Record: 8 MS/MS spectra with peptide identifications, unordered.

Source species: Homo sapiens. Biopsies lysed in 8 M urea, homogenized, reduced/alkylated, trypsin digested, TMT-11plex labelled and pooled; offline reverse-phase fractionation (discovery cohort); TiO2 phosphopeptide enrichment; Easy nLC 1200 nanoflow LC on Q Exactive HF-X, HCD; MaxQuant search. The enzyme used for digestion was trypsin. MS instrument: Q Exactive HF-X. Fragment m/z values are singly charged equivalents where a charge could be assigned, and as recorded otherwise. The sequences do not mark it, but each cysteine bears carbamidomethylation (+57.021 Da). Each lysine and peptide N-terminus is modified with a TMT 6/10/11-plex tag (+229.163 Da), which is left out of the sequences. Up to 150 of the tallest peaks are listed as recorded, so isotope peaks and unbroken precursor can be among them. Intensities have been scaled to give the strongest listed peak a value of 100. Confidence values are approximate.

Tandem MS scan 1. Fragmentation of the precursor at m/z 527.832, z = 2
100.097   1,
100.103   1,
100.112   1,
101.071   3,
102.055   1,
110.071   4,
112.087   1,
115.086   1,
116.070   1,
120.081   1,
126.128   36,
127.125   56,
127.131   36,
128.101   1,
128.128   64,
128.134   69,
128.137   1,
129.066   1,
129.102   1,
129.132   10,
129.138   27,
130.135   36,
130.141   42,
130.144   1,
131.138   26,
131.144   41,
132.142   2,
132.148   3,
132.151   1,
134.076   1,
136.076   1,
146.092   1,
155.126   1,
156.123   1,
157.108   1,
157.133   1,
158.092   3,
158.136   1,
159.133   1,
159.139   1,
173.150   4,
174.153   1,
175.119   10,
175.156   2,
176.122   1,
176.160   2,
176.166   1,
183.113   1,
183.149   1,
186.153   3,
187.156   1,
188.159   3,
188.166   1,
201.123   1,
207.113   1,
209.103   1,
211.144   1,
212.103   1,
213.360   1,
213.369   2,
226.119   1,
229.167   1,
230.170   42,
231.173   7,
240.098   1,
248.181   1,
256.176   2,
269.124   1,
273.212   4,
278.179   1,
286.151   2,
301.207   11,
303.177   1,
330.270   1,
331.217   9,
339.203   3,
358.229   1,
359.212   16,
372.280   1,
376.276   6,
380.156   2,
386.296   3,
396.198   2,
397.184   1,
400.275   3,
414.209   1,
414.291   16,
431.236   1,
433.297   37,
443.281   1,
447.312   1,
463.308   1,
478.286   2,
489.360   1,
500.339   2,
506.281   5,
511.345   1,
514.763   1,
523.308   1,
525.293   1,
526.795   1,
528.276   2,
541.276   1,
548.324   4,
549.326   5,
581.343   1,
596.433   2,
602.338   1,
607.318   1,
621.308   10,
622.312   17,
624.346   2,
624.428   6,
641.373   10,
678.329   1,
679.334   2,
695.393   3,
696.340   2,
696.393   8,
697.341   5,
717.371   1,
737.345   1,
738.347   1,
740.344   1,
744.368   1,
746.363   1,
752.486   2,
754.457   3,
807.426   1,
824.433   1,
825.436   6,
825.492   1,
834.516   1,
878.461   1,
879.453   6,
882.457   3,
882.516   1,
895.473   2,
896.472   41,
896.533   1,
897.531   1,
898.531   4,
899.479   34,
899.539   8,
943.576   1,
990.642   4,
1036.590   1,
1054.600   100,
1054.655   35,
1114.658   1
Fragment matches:
175.119,y1 +R
303.177,y2 +Q
431.236,y3 +Q
641.373,y5 +PI
754.457,y6 +I
301.207,b1 +A
414.291,b2 +I
511.345,b3 +P
624.428,b4 +I
752.486,b5 +Q
157.108,y1-H2O
158.092,y1-NH3
286.151,y2-NH3
414.209,y3-NH3
624.346,y5-NH3
273.212,a1
386.296,a2
596.433,a4
1054.655,precursor
101.071,imm(Q)
112.087,imm(R-NH3)
230.170,whole tag
126.128,reporter
127.125,reporter
127.131,reporter
128.128,reporter
128.134,reporter
128.137,reporter
129.132,reporter
129.138,reporter
130.135,reporter
130.141,reporter
130.144,reporter
131.138,reporter
131.144,reporter
132.142,reporter 13C
132.148,reporter 13C
176.122,y1 13C
231.173,whole tag 13C
Putative peptide: AIPIQQR
Confidence: high, 90%
Chemical formula: C44[13C]4H84N13[15N]O12 | Calculated monoisotopic mass: 1053.6498 Da | From protein: Utrophin (UTRN, P46939) | Observed mass: 1053.649 Da

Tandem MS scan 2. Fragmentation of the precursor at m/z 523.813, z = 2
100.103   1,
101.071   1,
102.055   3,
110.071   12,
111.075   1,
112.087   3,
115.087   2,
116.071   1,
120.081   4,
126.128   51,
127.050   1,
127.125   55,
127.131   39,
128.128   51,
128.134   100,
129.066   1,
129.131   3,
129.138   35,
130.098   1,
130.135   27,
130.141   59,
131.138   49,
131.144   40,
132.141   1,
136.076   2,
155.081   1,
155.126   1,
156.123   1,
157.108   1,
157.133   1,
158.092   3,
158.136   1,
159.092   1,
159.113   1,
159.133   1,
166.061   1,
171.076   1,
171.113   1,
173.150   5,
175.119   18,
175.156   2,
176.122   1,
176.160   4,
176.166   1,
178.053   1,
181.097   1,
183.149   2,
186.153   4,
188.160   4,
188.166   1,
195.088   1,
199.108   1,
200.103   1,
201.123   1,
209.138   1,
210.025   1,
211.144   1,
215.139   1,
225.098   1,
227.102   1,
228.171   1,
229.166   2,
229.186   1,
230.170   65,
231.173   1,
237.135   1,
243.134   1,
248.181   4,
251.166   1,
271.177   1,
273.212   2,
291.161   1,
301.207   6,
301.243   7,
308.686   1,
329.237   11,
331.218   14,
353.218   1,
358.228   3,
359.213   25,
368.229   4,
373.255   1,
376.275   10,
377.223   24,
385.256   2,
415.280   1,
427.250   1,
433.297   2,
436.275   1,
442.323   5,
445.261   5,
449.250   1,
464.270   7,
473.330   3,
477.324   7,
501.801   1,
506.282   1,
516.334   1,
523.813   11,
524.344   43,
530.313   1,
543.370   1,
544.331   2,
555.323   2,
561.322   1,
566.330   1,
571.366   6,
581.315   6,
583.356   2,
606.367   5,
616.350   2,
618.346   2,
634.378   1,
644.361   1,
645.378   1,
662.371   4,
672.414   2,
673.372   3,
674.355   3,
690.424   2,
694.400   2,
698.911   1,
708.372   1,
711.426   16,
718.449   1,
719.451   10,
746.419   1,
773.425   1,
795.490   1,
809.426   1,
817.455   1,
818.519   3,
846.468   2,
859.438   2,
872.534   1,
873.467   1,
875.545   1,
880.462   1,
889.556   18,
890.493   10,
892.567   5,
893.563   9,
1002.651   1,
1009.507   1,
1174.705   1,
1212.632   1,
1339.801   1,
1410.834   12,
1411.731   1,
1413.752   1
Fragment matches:
175.119,y1 +R
385.256,y3 +PL
583.356,y5 +PT
746.419,y6 +Y
301.207,b1 +A
464.270,b2 +Y
561.322,b3 +P
662.371,b4 +T
157.108,y1-H2O
158.092,y1-NH3
271.177,y2-NH3
368.229,y3-NH3
566.330,y5-NH3
644.361,b4-H2O
273.212,a1
436.275,a2
634.378,a4
523.813,precursor^2
112.087,imm(R-NH3)
136.076,imm(Y)
230.170,whole tag
126.128,reporter
127.125,reporter
127.131,reporter
128.128,reporter
128.134,reporter
129.131,reporter
129.138,reporter
130.135,reporter
130.141,reporter
131.138,reporter
131.144,reporter
132.141,reporter 13C
176.122,y1 13C
231.173,whole tag 13C
Putative peptide: AYPTPLR
Confidence: high, 90%
Chemical formula: C46[13C]4H80N11[15N]O12 | Calculated monoisotopic mass: 1045.6123 Da | From protein: Glycoprotein hormones alpha chain (CGA, P01215) | Observed mass: 1045.611 Da

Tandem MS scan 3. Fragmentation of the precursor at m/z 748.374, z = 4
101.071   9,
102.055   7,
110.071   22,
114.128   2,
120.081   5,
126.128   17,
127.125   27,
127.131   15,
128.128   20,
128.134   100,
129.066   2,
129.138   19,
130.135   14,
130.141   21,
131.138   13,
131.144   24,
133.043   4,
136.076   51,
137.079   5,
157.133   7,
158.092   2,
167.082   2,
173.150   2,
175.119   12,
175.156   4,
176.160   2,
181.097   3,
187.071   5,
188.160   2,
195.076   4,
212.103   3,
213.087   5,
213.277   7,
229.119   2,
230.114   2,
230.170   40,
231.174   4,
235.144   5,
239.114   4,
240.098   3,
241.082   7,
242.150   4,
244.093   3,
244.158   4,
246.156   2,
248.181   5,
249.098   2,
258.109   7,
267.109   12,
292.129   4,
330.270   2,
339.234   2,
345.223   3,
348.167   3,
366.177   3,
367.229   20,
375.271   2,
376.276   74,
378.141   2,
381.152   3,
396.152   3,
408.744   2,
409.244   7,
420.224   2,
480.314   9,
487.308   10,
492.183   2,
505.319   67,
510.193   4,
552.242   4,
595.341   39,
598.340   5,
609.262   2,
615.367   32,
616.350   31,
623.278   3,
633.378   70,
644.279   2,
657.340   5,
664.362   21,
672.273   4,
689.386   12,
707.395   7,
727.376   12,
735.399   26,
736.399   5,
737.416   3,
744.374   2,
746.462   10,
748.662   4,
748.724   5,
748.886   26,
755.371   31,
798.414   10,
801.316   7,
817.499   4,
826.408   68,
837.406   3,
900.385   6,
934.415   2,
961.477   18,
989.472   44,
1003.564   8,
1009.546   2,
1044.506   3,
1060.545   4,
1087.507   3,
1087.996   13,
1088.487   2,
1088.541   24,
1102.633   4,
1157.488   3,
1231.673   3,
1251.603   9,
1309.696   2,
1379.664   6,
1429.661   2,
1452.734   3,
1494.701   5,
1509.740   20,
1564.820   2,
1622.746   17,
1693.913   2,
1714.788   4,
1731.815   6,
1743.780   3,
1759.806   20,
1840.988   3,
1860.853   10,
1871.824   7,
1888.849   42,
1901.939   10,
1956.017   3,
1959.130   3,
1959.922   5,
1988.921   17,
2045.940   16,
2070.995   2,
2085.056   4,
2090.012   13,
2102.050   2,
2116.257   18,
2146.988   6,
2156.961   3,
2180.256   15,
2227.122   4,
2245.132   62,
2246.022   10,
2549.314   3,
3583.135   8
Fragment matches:
376.276,y1 +K
505.319,y2 +E
633.378,y3 +Q
746.462,y4 +I
817.499,y5 +A
1003.564,y7 +GE
1102.633,y8 +V
1231.673,y9 +E
367.229,b1 +H
480.314,b2 +I
595.341,b3 +D
755.371,b4 +C
826.408,b5 +A
989.472,b6 +Y
1088.541,b7 +V
1251.603,b8 +Y
1379.664,b9 +Q
1622.746,b11 +NE
1759.806,b12 +H
1888.849,b13 +E
487.308,y2-H2O
244.158,y2-H2O^2
615.367,y3-H2O
1871.824,b13-NH3
2156.961,b16-NH3
339.234,a1
727.376,a4
798.414,a5
961.477,a6
1060.545,a7
1731.815,a12
1860.853,a13
187.071,int GE
229.119,int ID
230.114,int QE-CO
239.114,int EH-CO
240.098,int QE-H2O
242.150,int IQ
244.093,int NE
249.098,int EH-H2O
258.109,int QE
267.109,int EH
292.129,int YQ
348.167,int HEV-H2O
366.177,int HEV
378.141,int EHE-H2O
381.152,int NEH
396.152,int EHE
510.193,int NEHE
101.071,imm(Q)
102.055,imm(E)
110.071,imm(H)
133.043,imm(C(cam))
136.076,imm(Y)
230.170,whole tag
126.128,reporter
127.125,reporter
127.131,reporter
128.128,reporter
128.134,reporter
129.138,reporter
130.135,reporter
130.141,reporter
131.138,reporter
131.144,reporter
137.079,imm(Y) 13C
231.174,whole tag 13C
Putative peptide: HIDCAYVYQNEHEVGEAIQEK
Confidence: very high, 99%
Chemical formula: C125[13C]8H202N32[15N]2O42S | Calculated monoisotopic mass: 2989.4646 Da | From protein: Aldo-keto reductase family 1 member B10 (AKR1B10, O60218) | Observed mass: 2989.467 Da

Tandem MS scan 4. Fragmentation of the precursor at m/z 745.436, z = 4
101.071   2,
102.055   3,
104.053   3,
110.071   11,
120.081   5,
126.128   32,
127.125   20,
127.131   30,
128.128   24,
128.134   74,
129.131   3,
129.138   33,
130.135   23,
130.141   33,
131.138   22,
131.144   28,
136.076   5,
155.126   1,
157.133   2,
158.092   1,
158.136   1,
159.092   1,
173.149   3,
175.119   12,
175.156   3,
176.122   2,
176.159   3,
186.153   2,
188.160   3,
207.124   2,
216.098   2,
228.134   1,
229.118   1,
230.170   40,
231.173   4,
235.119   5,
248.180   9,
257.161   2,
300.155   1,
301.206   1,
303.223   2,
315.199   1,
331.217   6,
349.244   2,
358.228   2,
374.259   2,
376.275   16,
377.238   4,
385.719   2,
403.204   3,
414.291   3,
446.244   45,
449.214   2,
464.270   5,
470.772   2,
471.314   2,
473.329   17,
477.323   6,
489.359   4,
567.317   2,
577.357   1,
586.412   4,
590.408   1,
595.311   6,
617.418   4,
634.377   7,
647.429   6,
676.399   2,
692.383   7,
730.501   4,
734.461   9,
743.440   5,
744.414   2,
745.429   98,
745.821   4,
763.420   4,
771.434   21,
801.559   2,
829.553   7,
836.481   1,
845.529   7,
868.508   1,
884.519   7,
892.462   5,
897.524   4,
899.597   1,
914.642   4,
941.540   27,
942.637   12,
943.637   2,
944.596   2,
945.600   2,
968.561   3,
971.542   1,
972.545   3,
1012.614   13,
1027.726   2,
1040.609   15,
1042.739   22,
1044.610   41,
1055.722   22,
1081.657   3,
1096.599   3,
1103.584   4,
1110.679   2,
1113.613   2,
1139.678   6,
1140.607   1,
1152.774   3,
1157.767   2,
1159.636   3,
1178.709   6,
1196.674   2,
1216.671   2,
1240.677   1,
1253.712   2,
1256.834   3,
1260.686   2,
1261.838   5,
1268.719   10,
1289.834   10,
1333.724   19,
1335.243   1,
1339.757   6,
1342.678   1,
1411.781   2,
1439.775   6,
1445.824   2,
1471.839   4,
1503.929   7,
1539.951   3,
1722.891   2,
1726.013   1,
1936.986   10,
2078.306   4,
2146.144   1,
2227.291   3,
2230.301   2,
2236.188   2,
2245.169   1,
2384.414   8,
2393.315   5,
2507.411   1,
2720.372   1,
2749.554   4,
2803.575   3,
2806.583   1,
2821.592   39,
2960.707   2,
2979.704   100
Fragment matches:
376.275,y1 +K
473.329,y2 +P
586.412,y3 +L
1042.739,y5 +VK
1157.767,y6 +D
1256.834,y7 +V
1539.951,y10 +GPE
1726.013,y12 +GE
2384.414,y16
377.238,b1 +F
464.270,b2 +S
595.311,b3 +M
1253.712,b7
1439.775,b9 +GE
1722.891,b12 +GPE
1936.986,b14 +VD
2393.315,b16 +VK
349.244,a1
567.317,a3
1411.781,a9
102.055,imm(E)
104.053,imm(M)
120.081,imm(F)
230.170,whole tag
126.128,reporter
127.125,reporter
127.131,reporter
128.128,reporter
128.134,reporter
129.131,reporter
129.138,reporter
130.135,reporter
130.141,reporter
131.138,reporter
131.144,reporter
231.173,whole tag 13C
Putative peptide: FSMPGFKGEGPEVDVKLPK
Confidence: very high, 99%
Chemical formula: C127[13C]16H228N26[15N]4O35S | Calculated monoisotopic mass: 2977.7122 Da | From protein: Neuroblast differentiation-associated protein AHNAK (AHNAK, Q09666) | Observed mass: 2977.715 Da

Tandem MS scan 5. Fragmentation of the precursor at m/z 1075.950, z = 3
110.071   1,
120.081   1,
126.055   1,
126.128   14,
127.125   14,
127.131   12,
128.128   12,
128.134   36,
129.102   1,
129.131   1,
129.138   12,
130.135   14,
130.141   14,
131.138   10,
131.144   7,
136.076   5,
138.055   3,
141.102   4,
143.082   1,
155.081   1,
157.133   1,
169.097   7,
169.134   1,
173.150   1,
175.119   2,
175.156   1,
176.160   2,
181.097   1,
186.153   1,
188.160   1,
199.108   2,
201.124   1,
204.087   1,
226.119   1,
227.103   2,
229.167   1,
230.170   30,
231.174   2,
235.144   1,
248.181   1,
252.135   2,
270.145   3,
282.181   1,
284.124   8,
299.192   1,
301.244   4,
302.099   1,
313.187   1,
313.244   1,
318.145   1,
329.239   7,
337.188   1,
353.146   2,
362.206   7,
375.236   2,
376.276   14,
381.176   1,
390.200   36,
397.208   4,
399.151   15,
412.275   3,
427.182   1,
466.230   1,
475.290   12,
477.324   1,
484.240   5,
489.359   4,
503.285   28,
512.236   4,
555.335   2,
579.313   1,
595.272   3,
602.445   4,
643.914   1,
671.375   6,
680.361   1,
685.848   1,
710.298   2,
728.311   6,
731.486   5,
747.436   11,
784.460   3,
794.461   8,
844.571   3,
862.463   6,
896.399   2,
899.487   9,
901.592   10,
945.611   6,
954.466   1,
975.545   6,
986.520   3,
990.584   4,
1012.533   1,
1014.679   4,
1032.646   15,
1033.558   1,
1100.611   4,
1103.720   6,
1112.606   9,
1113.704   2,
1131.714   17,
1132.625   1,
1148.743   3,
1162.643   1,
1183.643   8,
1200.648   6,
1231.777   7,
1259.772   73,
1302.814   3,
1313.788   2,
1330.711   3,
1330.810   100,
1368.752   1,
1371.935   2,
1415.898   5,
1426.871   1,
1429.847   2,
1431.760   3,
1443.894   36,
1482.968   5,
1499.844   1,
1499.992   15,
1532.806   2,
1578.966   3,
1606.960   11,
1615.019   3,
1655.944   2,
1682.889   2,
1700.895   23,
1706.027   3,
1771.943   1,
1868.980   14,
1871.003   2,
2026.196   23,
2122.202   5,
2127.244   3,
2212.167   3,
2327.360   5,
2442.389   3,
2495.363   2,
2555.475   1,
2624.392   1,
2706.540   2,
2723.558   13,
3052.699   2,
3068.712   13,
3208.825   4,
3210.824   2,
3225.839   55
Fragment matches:
376.276,y1 +K
489.359,y2 +I
602.445,y3 +I
731.486,y4 +E
844.571,y5 +I
901.592,y6 +G
1014.679,y7 +I
1371.935,y8 +K
1499.992,y9 +Q
1615.019,y10 +D
2026.196,y14
2127.244,y15 +T
2327.360,y17 +SL
2442.389,y18 +D
2555.475,y19 +L
2723.558,y21 +PA
390.200,b1 +C
503.285,b2 +I
671.375,b4 +PA
784.460,b5 +L
899.487,b6 +D
986.520,b7 +S
1200.648,b9 +LT
2212.167,b16
2495.363,b19 +IGI
2624.392,b20 +E
1482.968,y9-NH3
2706.540,y21-NH3
362.206,a1
475.290,a2
3225.839,precursor
252.135,int TPA-H2O
270.145,int TPA
282.181,int IPA
397.208,int PALD
484.240,int PALDS
230.170,whole tag
126.128,reporter
127.125,reporter
127.131,reporter
128.128,reporter
128.134,reporter
129.131,reporter
129.138,reporter
130.135,reporter
130.141,reporter
131.138,reporter
131.144,reporter
231.174,whole tag 13C
Putative peptide: CIPALDSLTPANEDQKIGIEIIK
Confidence: very high, 99%
Chemical formula: C135[13C]12H248N31[15N]3O43S | Calculated monoisotopic mass: 3224.8299 Da | From protein: 60 kDa heat shock protein, mitochondrial (HSPD1, P10809) | Observed mass: 3224.828 Da

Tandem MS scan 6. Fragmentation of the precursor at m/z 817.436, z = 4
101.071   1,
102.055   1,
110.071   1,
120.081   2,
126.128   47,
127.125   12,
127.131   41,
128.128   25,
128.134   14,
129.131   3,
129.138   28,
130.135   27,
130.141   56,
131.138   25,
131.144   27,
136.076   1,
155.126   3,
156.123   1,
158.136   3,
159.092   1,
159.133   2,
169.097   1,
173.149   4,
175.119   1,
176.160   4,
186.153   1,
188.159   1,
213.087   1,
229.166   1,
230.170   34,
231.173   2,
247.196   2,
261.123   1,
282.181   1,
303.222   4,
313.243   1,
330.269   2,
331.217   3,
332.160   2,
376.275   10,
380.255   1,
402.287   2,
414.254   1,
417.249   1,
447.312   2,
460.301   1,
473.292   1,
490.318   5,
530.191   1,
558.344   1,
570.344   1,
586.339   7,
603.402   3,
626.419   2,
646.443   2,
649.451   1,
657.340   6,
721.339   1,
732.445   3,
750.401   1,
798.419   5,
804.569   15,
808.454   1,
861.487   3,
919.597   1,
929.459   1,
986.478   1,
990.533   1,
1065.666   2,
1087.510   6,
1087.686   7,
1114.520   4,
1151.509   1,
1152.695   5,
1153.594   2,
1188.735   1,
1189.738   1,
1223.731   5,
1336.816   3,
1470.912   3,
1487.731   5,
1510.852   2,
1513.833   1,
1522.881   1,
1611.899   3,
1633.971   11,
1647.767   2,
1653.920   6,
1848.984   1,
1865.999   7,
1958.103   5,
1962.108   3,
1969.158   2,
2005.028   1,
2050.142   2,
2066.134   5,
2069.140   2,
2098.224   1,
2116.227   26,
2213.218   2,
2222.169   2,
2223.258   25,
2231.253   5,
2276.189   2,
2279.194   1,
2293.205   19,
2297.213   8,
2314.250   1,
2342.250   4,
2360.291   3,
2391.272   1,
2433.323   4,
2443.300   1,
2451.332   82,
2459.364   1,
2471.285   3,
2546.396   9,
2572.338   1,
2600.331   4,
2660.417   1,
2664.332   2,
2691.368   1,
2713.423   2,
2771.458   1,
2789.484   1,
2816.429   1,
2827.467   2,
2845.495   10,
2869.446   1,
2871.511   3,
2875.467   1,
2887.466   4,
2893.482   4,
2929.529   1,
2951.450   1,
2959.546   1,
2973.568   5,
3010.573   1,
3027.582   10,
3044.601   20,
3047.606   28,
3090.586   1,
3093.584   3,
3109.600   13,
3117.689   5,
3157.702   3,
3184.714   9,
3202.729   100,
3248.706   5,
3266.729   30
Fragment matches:
376.275,y1 +K
490.318,y2 +N
603.402,y3 +I
732.445,y4 +E
861.487,y5 +E
990.533,y6 +E
1153.594,y7 +Y
1510.852,y8 +K
1611.899,y9 +T
1969.158,y10 +K
2116.227,y11 +F
2231.253,y12 +D
2360.291,y13 +E
2459.364,y14 +V
2546.396,y15 +S
2789.484,y17 +QD
331.217,b1 +T
721.339,b4 +M[Oxidation]QD
1151.509,b8
2664.332,b16
473.292,y2-NH3
2098.224,y11-H2O
2771.458,y17-H2O
414.254,b2-CH4SO
657.340,b4-CH4SO
1087.510,b8-CH4SO
2050.142,b12-CH4SO
2213.218,b13-CH4SO
2342.250,b14-CH4SO
2471.285,b15-CH4SO
2600.331,b16-CH4SO
2713.423,b17-CH4SO
2827.467,b18-CH4SO
303.222,a1
3266.729,precursor
101.071,imm(Q)
102.055,imm(E)
120.081,imm(F)
136.076,imm(Y)
230.170,whole tag
126.128,reporter
127.125,reporter
127.131,reporter
128.128,reporter
128.134,reporter
129.131,reporter
129.138,reporter
130.135,reporter
130.141,reporter
131.138,reporter
131.144,reporter
231.173,whole tag 13C
Putative peptide: TM[Oxidation]QDSVEDFKTKYEEEINK
Confidence: high, 90%
Chemical formula: C132[13C]16H236N28[15N]4O47S | Calculated monoisotopic mass: 3265.7200 Da | From protein: Keratin, type II cytoskeletal 4 (KRT4, P19013) | Observed mass: 3265.715 Da

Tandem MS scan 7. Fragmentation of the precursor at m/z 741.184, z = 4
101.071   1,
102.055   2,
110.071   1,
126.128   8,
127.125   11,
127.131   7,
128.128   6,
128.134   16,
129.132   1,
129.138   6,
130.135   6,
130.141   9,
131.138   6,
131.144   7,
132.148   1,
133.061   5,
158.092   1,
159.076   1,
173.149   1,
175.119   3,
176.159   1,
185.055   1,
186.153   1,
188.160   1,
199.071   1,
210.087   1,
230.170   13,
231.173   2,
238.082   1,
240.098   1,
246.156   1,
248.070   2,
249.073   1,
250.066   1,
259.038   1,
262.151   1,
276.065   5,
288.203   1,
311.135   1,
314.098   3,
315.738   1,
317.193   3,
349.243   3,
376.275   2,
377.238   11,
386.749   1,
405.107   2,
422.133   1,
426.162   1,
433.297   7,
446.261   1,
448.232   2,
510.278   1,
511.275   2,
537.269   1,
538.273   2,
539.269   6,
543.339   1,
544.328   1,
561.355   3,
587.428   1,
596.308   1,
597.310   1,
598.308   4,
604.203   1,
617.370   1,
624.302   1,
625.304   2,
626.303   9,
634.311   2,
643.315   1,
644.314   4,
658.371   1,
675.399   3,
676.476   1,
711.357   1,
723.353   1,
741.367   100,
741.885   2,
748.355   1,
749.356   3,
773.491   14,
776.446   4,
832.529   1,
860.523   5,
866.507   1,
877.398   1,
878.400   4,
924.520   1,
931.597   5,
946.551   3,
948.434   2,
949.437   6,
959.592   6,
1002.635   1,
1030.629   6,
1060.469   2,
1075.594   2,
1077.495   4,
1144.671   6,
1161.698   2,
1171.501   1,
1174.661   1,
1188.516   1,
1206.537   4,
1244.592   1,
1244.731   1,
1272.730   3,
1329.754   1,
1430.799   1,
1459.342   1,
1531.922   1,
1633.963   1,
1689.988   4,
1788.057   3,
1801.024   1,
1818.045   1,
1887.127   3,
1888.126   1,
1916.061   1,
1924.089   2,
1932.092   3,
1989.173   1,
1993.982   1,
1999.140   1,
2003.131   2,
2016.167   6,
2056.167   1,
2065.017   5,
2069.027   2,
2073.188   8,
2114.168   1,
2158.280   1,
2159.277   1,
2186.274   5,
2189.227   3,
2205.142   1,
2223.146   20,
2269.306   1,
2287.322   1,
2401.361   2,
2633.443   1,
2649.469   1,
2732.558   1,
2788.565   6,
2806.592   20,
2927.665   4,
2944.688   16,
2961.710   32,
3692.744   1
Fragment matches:
376.275,y1 +K
433.297,y2 +G
561.355,y3 +Q
675.399,y4 +N
776.446,y5 +T
946.551,y7 +GI
1075.594,y8 +E
1174.661,y9 +V
1531.922,y10 +K
1689.988,y12 +GT
1818.045,y13 +Q
1932.092,y14 +N
2003.131,y15 +A
2189.227,y17 +SV
587.428,b1 +K
773.491,b3 +AD
860.523,b4 +S
959.592,b5 +V
1030.629,b6 +A
1144.671,b7 +N
1272.730,b8 +Q
1329.754,b9 +G
1430.799,b10 +T
1788.057,b11 +K
1887.127,b12 +V
2016.167,b13 +E
2073.188,b14 +G
2186.274,b15 +I
2287.322,b16 +T
2401.361,b17 +N
544.328,y3-NH3
658.371,y4-NH3
1801.024,y13-NH3
1999.140,b13-NH3
2056.167,b14-NH3
2269.306,b16-H2O
832.529,a4
931.597,a5
1002.635,a6
1244.731,a8
2158.280,a15
2961.710,precursor
101.071,imm(Q)
102.055,imm(E)
230.170,whole tag
126.128,reporter
127.125,reporter
127.131,reporter
128.128,reporter
128.134,reporter
129.132,reporter
129.138,reporter
130.135,reporter
130.141,reporter
131.138,reporter
131.144,reporter
132.148,reporter 13C
231.173,whole tag 13C
1888.126,b12 13C
2159.277,a15 13C
Putative peptide: KADSVANQGTKVEGITNQGK
Confidence: very high, 99%
Chemical formula: C116[13C]16H225N31[15N]4O40 | Calculated monoisotopic mass: 2960.7066 Da | From protein: Ribosome-binding protein 1 (RRBP1, Q9P2E9) | Observed mass: 2960.707 Da

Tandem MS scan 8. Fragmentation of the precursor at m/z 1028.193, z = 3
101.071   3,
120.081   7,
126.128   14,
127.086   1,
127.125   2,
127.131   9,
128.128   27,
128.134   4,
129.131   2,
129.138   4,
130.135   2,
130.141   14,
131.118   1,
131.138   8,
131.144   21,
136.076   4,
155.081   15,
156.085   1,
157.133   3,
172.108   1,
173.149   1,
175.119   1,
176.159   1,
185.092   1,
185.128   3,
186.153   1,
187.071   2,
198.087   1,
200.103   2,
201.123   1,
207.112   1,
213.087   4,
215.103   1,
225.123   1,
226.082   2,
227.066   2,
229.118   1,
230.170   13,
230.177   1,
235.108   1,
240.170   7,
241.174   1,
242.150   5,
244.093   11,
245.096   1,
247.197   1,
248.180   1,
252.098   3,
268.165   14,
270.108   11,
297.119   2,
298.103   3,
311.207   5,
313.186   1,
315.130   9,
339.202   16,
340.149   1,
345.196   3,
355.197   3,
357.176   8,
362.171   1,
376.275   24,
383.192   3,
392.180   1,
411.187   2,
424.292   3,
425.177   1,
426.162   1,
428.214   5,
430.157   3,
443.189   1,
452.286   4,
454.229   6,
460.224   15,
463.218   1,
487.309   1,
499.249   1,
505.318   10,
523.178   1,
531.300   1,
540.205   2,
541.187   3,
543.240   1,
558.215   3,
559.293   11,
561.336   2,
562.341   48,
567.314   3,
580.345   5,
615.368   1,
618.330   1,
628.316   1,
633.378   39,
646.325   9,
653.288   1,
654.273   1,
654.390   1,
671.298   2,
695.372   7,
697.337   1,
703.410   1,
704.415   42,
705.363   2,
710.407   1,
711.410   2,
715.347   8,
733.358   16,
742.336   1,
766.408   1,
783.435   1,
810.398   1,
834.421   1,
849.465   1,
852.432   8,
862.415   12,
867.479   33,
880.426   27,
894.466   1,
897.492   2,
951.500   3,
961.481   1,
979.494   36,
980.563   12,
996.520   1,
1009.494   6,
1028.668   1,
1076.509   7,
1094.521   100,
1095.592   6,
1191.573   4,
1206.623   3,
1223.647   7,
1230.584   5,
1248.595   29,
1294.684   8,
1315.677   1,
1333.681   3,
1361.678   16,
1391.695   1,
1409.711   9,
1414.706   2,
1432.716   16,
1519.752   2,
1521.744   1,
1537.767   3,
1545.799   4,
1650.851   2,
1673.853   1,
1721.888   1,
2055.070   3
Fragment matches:
376.275,y1 +K
505.318,y2 +E
562.341,y3 +G
633.378,y4 +A
704.415,y5 +A
867.479,y6 +Y
980.563,y7 +L
1095.592,y8 +D
1223.647,y9 +Q
1294.684,y10 +A
1409.711,y11 +D
705.363,y11^2
1537.767,y12 +Q
1650.851,y13 +L
1721.888,y14 +A
345.196,b1 +D
460.224,b2 +D
559.293,b3 +V
646.325,b4 +S
733.358,b5 +S
880.426,b6 +F
979.494,b7 +V
1094.521,b8 +D
1191.573,b9 +P
1248.595,b10 +G
1361.678,b11 +L
1432.716,b12 +A
1545.799,b13 +L
1673.853,b14 +Q
487.309,y2-H2O
615.368,y4-H2O
849.465,y6-H2O
1206.623,y9-NH3
1391.695,y11-H2O
1519.752,y12-H2O
628.316,b4-H2O
715.347,b5-H2O
862.415,b6-H2O
961.481,b7-H2O
1076.509,b8-H2O
1230.584,b10-H2O
1414.706,b12-H2O
531.300,a3
618.330,a4
852.432,a6
951.500,a7
1333.681,a11
127.086,int PG-CO
155.081,int PG
157.133,int LA-CO
172.108,int AQ-CO
185.092,int DP-CO
185.128,int LA
187.071,int DA
200.103,int AQ
201.123,int DL-CO
207.112,int SF-CO
213.087,int DP
215.103,int DV
229.118,int DL
235.108,int SF
242.150,int LQ
244.093,int QD
268.165,int PGL
270.108,int DPG
313.186,int ALQ
315.130,int QDA
339.202,int PGLA
357.176,int LQD
362.171,int FVD
383.192,int DPGL
392.180,int DLY
428.214,int ALQD
430.157,int DAQD
443.189,int QDAQ
452.286,int PGLAL
463.218,int DLYA
580.345,int PGLALQ
101.071,imm(Q)
120.081,imm(F)
136.076,imm(Y)
230.170,whole tag
126.128,reporter
127.125,reporter
127.131,reporter
128.128,reporter
128.134,reporter
129.131,reporter
129.138,reporter
130.135,reporter
130.141,reporter
131.138,reporter
131.144,reporter
156.085,int PG 13C
245.096,int QD 13C
Putative peptide: DDVSSFVDPGLALQDAQDLYAAGEK
Confidence: very high, 99%
Chemical formula: C130[13C]8H214N30[15N]2O47 | Calculated monoisotopic mass: 3081.5548 Da | From protein: Annexin A8 (ANXA8, P13928) | Observed mass: 3081.557 Da